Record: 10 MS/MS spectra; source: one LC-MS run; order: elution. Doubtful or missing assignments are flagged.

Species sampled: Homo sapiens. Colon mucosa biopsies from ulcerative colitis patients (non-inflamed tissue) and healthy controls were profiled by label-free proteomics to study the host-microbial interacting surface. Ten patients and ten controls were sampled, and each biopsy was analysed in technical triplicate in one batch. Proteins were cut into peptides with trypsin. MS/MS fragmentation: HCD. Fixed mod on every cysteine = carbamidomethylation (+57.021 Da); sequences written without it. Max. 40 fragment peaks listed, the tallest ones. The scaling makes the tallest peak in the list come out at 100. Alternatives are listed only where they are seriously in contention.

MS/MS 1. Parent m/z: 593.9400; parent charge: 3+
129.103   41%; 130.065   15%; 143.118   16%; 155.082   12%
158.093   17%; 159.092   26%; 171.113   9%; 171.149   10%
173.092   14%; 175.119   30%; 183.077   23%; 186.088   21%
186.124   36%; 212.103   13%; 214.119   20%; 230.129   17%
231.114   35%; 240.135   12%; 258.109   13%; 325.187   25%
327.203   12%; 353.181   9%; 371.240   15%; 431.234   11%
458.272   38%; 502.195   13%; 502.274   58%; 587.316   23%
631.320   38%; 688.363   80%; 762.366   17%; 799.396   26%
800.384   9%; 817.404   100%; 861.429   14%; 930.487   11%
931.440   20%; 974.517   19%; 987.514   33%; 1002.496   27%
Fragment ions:
158.09 → y1-NH3
159.09 → imm W
175.12 → y1
431.23 → y3
502.20 → b4-H2O
502.27 → y4
631.32 → y5
799.40 → y6-H2O
800.38 → y6-NH3
817.40 → y6
931.44 → y7
Proposed peptides: {"QFEDEKANWEAQQR with an M+1 precursor": "probable"}
Elemental formula: C76H111N23O27
Monoisotopic mass: 1777.8020 Da
Matched intensity: 36%

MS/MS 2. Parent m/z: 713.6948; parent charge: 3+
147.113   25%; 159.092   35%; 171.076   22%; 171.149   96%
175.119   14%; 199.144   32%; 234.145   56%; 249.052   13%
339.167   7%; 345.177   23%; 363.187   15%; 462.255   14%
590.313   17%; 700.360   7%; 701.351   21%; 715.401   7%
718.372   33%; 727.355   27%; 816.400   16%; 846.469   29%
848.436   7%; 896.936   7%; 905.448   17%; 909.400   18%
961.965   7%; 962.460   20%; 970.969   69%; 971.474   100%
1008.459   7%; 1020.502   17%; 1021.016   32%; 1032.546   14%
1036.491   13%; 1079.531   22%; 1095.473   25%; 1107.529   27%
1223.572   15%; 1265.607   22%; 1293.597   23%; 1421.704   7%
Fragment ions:
147.11 → y1
159.09 → imm W
171.15 → a2
199.14 → b2
234.15 → y2
345.18 → y3-H2O
363.19 → y3
462.26 → y4
590.31 → y5
700.36 → y6-H2O
701.35 → y6-NH3
718.37 → y6
816.40 → b7
846.47 → y7
896.94 → y15-NH3(2+)
905.45 → y15(2+)
961.97 → y16-H2O(2+)
962.46 → y16-NH3(2+)
970.97 → y16(2+)
971.47 → y16(2+) iso1
1020.50 → y17(2+)
1032.55 → y8
1036.49 → b9
1079.53 → a10
1107.53 → b10
1265.61 → a11
1293.60 → b11
1421.70 → b12
Proposed peptides: {"VVMNSREYGAWKQQVESK": "confident"}
Elemental formula: C93H147N27O29S
Monoisotopic mass: 2138.0579 Da
Precursor error: +2.2 ppm
Matched intensity: 80%

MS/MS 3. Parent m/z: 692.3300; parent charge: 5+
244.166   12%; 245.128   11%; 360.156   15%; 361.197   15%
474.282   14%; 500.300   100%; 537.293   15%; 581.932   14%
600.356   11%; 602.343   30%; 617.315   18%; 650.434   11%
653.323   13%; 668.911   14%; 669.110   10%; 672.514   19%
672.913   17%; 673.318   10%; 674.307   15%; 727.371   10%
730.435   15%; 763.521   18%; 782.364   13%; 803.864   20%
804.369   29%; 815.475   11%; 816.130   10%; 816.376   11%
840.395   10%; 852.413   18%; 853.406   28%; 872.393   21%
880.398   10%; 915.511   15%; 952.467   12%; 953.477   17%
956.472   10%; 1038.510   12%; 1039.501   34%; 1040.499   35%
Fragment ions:
360.16 → internal PFD
361.20 → y2
474.28 → y3
537.29 → y9(2+)
581.93 → y15(3+)
602.34 → y4
730.44 → y5
803.86 → y14(2+)
804.37 → y14(2+) iso1
872.39 → y15(2+)
915.51 → y7
Proposed peptides: {"VPFDAATLHTSTAMAAQHGMDDDGTGQKQIWR with an M+1 precursor": "probable"}
Elemental formula: C147H226N44O49S2
Monoisotopic mass: 3455.5987 Da
Matched intensity: 28%

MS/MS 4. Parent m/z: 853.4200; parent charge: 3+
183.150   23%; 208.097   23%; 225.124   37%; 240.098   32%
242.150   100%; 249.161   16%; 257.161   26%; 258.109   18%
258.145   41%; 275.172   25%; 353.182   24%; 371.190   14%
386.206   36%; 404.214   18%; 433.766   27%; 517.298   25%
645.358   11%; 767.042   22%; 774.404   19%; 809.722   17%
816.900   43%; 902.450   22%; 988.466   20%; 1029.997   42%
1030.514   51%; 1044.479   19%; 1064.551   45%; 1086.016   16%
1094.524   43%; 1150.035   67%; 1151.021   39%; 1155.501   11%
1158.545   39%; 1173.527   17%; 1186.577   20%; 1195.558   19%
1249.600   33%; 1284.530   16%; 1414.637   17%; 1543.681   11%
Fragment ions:
225.12 → b2-NH3
240.10 → internal QE-H2O
242.15 → b2
257.16 → y2-H2O
258.11 → internal QE
258.15 → y2-NH3
275.17 → y2
353.18 → b3-NH3
371.19 → internal ELQ
386.21 → y3-H2O
404.21 → y3
517.30 → y4
645.36 → y5
774.40 → y6
902.45 → y7
1030.00 → y17(2+)
1086.02 → y18-NH3(2+)
1094.52 → y18(2+)
1150.04 → y19-NH3(2+)
1158.55 → y19(2+)
Proposed peptides: {"LQQEGSENERIEELQEQLEQK with an M+1 precursor": "likely", "LQQ(deam)EGSENERIEELQEQLEQK": "unlikely"}

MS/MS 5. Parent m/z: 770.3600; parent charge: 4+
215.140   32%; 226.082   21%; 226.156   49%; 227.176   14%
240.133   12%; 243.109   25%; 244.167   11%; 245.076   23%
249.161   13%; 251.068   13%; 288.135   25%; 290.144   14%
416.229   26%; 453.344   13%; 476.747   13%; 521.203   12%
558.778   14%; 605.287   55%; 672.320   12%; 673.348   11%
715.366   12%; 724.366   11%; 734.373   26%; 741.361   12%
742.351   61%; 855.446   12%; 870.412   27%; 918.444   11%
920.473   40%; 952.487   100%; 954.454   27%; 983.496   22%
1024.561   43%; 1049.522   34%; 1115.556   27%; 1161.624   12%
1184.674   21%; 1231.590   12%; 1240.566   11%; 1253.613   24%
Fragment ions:
288.14 → b2
290.14 → y2
476.75 → y8(2+)
605.29 → y5
742.35 → y6
855.45 → y7
952.49 → y8
1115.56 → y9
Proposed peptides: {"WTTAPKPTMADELYN(deam)QDYPIHSVEDR": "possible", "WTTAPKPTMADELYNQ(deam)DYPIHSVEDR": "unlikely"}
The doubt is over which residue is modified.

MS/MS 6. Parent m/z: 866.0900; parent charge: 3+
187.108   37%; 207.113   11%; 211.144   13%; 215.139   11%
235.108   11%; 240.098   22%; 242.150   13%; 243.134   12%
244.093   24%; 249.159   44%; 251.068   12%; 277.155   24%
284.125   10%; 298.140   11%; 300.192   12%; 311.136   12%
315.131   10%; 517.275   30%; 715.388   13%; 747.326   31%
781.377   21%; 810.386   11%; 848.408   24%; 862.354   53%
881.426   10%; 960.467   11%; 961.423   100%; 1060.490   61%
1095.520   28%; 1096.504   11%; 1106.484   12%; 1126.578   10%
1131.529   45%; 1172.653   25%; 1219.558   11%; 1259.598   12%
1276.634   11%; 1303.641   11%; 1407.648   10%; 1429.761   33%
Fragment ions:
187.11 → a2
242.15 → internal LQ
244.09 → internal DQ
315.13 → internal DQA
517.28 → y5
747.33 → y7
862.35 → y8
961.42 → y9
1060.49 → y10
1095.52 → b9
1131.53 → y11
1259.60 → y12
Proposed peptides: {"DVKQFYDQALQQAVVDDDANNAK with an M+1 precursor": "probable"}
Elemental formula: C111H171N31O41
Monoisotopic mass: 2594.2249 Da
Matched intensity: 51%

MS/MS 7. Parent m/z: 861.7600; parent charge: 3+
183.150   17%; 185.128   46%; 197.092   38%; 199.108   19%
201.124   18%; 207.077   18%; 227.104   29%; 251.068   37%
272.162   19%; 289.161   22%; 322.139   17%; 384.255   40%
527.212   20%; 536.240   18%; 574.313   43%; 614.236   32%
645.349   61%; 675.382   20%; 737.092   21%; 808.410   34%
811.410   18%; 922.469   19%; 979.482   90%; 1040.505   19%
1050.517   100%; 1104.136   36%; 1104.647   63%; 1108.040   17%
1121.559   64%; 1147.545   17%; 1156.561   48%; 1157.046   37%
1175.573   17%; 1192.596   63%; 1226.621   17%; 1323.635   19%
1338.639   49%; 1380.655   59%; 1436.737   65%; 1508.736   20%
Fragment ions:
185.13 → b2
199.11 → internal PE-CO
227.10 → internal PE
272.16 → b3
289.16 → y2
527.21 → internal PEGQD
574.31 → y4
645.35 → y5
808.41 → y6
811.41 → y15(2+)
922.47 → y7
979.48 → y8
1050.52 → y9
1121.56 → y10
1147.55 → b22(2+)
1175.57 → y11-NH3
1192.60 → y11
1323.64 → y12
1380.66 → y13
1508.74 → y14
Proposed peptides: {"IASPEGQDYLKGMAAAGNYAWVNR with an M+1 precursor": "probable"}
Elemental formula: C114H172N32O35S
Monoisotopic mass: 2581.2384 Da
Matched intensity: 55%

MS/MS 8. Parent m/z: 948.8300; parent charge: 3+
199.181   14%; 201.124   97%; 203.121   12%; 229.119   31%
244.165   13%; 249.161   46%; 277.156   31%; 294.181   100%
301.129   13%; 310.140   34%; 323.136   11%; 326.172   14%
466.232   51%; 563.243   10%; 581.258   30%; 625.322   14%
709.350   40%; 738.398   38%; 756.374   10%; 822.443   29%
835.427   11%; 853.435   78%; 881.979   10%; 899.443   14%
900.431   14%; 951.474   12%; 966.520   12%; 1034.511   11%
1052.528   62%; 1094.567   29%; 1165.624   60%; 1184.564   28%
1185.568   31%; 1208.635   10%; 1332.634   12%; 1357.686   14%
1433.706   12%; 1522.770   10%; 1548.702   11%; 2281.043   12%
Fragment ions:
201.12 → a2
229.12 → b2
277.16 → y2-NH3
294.18 → y2
310.14 → internal PPD
326.17 → b3
466.23 → y4
563.24 → y5-H2O
581.26 → y5
625.32 → internal PPDTTL
709.35 → y6
822.44 → y7
835.43 → b8-H2O
853.44 → b8
881.98 → y15(2+)
951.47 → y8
966.52 → b9
1034.51 → y9-H2O
1052.53 → y9
1094.57 → y19-NH3(2+)
1165.62 → y10
Proposed peptides: {"DLPPDTTLLDLQNNKITEIKDGDFK with an M+1 precursor": "probable"}
Elemental formula: C125H203N31O44
Monoisotopic mass: 2842.4600 Da
Matched intensity: 70%

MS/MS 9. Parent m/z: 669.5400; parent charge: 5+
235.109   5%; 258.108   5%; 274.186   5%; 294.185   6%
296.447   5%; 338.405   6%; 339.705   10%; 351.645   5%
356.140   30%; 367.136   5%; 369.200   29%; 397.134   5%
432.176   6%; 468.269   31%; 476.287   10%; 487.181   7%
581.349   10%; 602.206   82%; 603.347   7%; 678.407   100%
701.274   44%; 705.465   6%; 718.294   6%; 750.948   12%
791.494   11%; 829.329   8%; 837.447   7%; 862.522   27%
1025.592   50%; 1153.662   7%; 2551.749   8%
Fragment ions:
235.11 → internal YA
339.71 → y6(2+)
356.14 → b3
369.20 → y3
432.18 → internal STQD
468.27 → y4
476.29 → internal LKYA
487.18 → b4
581.35 → y5
602.21 → b5
678.41 → y6
701.27 → b6
791.49 → y7
829.33 → b7
862.52 → y8
1025.59 → y9
Proposed peptides: {"SHMMDVQGSTQDSAIKDFVLKYALPLVGHR": "probable"}
Elemental formula: C147H235N41O44S2
Monoisotopic mass: 3342.6853 Da
Precursor error: -6.5 ppm
Matched intensity: 82%

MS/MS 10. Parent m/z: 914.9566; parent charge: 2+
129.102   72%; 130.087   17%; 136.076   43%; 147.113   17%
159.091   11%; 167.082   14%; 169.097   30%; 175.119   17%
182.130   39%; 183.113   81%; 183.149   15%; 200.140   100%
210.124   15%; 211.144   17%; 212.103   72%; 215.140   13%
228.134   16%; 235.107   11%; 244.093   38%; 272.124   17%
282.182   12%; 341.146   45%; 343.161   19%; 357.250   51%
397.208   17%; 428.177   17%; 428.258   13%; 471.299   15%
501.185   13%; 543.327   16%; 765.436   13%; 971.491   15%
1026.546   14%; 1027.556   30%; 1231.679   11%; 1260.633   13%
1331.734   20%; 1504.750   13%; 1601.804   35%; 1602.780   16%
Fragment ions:
129.10 → y1-H2O
130.09 → y1-NH3
147.11 → y1
200.14 → a2
210.12 → b2-H2O
228.13 → b2
341.15 → internal PNE
357.25 → y3
428.18 → internal PNES
471.30 → y4
765.44 → y6
1026.55 → y8
1027.56 → y8 iso1
1260.63 → y10
Proposed peptides: {"QVPNESFFNFFNPLK with an M+1 precursor": "likely", "QVPN(deam)ESFFNFFNPLK": "unlikely"}
Either deamidation, or the instrument picked a heavier isotope.